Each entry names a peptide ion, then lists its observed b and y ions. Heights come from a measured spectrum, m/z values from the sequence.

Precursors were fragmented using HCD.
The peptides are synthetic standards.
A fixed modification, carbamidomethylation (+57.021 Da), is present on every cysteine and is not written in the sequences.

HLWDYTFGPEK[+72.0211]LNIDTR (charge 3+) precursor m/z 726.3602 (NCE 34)
175.119=0.70 "y1"
251.150=0.32 "b2"
276.167=1.00 "y2"
391.194=0.20 "y3"
437.230=0.05 "b3"
466.264=0.02 "y7²⁺"
482.222=0.03 "b7²⁺"
504.278=0.13 "y4"
552.257=0.18 "b4"
579.312=0.16 "y9²⁺"
607.822=0.04 "y10²⁺"
618.321=0.55 "y5"
715.320=0.13 "b5"
731.405=0.59 "y6"
816.367=0.17 "b6"
931.521=0.31 "y7"
951.457=0.07 "b15²⁺"
963.436=0.06 "b7"
1020.457=0.17 "b8"
1060.563=0.18 "y8"
1157.616=0.23 "y9"
1214.638=0.20 "y10"
1246.553=0.09 "b10"
1361.706=0.06 "y11"
1446.669=0.04 "b11"

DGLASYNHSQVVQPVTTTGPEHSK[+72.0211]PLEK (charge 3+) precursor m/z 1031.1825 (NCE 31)
147.113=0.29 "y1"
276.155=0.08 "y2"
286.140=0.14 "b3"
357.177=0.14 "b4"
387.224=0.04 "y6²⁺"
389.239=0.02 "y3"
444.209=0.04 "b5"
486.292=0.59 "y4"
537.236=0.02 "b10²⁺"
568.801=0.22 "y9²⁺"
586.770=0.08 "b11²⁺"
597.312=0.18 "y10²⁺"
607.272=0.25 "b6"
636.304=0.07 "b12²⁺"
686.408=0.05 "y5"
748.883=0.24 "y13²⁺"
773.440=0.01 "y6"
798.394=0.06 "b15²⁺"
846.944=1.00 "y15²⁺"
858.374=0.13 "b8"
945.406=0.02 "b9"
949.966=0.13 "b18²⁺"
1039.542=0.04 "y8"
1073.465=0.21 "b10"
1074.071=0.04 "y19²⁺"
1136.595=0.12 "y9"
1172.533=0.19 "b11"
1193.616=0.31 "y10"
1271.601=0.41 "b12"
1294.664=0.11 "y11"
1303.628=0.11 "b24²⁺"
1324.669=0.09 "y23²⁺"
1395.711=0.11 "y12"
1399.660=0.36 "b13"
1496.759=0.29 "y13"
1595.781=0.04 "b15"
1595.828=0.03 "y14"
1692.880=0.29 "y15"
1898.924=0.05 "b18"

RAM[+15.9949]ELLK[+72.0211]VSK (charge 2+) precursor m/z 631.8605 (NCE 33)
147.113=0.40 "y1"
234.145=1.00 "y2"
333.213=0.27 "y3"
375.181=0.02 "b3"
465.758=0.13 "b7²⁺"
504.223=0.06 "b4"
515.292=0.04 "b8²⁺"
533.329=0.14 "y4"
558.808=0.05 "b9²⁺"
617.308=0.10 "b5"
646.413=0.04 "y5"
730.392=0.54 "b6"
930.508=0.60 "b7"
1029.576=0.33 "b8"
1116.608=0.15 "b9"

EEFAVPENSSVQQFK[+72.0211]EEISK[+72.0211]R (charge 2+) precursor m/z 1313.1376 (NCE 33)
175.119=0.41 "y1"
259.092=0.49 "b2"
406.161=1.00 "b3"
462.267=0.51 "y3"
477.198=0.79 "b4"
575.351=0.28 "y4"
833.436=0.42 "y6"
1025.508=0.23 "y16²⁺"
1033.552=0.44 "y7"
1180.621=0.58 "y8"
1308.679=0.53 "y9"
1436.738=0.49 "y10"
1535.806=0.26 "y11"
1622.838=0.39 "y12"
1823.913=0.26 "y14"

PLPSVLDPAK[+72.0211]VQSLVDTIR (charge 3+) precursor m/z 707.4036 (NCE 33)
175.119=0.54 "y1"
211.144=0.27 "b2"
389.251=0.19 "y3"
494.297=0.12 "b5"
504.278=0.20 "y4"
603.346=0.57 "y5"
716.430=0.41 "y6"
722.408=0.40 "b7"
803.462=1.00 "y7"
890.498=0.17 "b9"
931.521=0.77 "y8"
1030.589=0.51 "y9"
1090.614=0.24 "b10"
1317.741=0.20 "b12"

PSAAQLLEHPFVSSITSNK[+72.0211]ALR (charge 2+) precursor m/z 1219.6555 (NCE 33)
175.119=0.06 "y1"
185.092=0.02 "b2"
256.129=0.06 "b3"
327.166=0.10 "b4"
359.240=0.02 "y3"
455.225=0.26 "b5"
559.356=0.03 "y4"
568.309=0.20 "b6"
673.399=0.03 "y5"
681.393=0.09 "b7"
760.431=0.03 "y6"
810.436=0.17 "b8"
814.941=0.03 "y14²⁺"
861.479=0.07 "y7"
936.005=0.02 "y16²⁺"
947.495=0.27 "b9"
1044.547=0.02 "b10"
1061.595=0.06 "y9"
1148.627=0.14 "y10"
1191.616=0.03 "b11"
1247.695=0.08 "y11"
1290.684=0.05 "b12"
1394.764=0.06 "y12"
1491.817=1.00 "y13"
1628.875=0.35 "y14"
1757.918=0.15 "y15"
1871.002=0.11 "y16"
1984.086=0.03 "y17"

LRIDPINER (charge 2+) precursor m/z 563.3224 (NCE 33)
175.119=0.28 "y1"
270.192=0.08 "b2"
498.303=0.73 "b4"
506.780=0.02 "y8²⁺"
595.356=0.03 "b5"
628.341=1.00 "y5"
708.440=0.07 "b6"
743.368=0.06 "y6"
822.483=0.08 "b7"
856.452=0.13 "y7"
951.526=0.08 "b8"

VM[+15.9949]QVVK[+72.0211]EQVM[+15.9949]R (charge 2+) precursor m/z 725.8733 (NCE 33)
175.119=0.60 "y1"
247.111=0.95 "b2"
322.154=0.15 "y2"
375.170=1.00 "b3"
421.223=0.12 "y3"
439.724=0.05 "y6²⁺"
474.238=0.46 "b4"
549.281=0.23 "y4"
573.307=0.06 "b5"
678.324=0.45 "y5"
878.440=0.80 "y6"
977.508=1.00 "y7"
1076.577=0.37 "y8"
1204.635=0.59 "y9"